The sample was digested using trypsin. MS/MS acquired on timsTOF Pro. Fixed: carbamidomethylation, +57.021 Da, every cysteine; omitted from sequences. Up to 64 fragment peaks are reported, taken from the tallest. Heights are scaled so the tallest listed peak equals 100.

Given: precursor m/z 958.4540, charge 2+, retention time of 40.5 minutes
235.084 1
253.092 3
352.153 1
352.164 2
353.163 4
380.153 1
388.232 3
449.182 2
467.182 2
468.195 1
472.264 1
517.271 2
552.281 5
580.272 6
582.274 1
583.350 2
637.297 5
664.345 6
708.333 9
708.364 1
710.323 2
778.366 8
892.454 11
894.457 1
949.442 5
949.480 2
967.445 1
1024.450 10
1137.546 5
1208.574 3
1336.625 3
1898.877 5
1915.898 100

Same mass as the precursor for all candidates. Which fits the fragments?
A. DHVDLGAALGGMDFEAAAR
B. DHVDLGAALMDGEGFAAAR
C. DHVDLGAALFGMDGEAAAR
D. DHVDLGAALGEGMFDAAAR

A fits best.

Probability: 0.99
Ion assignments: y4 (388.232); y5 (517.271); y6 (664.345); y9 (967.445); y10 (1024.450); y12 (1208.574); y14 (1336.625); b2 (253.092); b3 (352.164); b4 (467.182); b5 (580.272); b6 (637.297); b7 (708.333); b9 (892.454); b10 (949.480); b12 (1137.546); b2-H2O (235.084); b4-H2O (449.182); a5 (552.281); parent-H2O++ (949.442); parent (1915.898)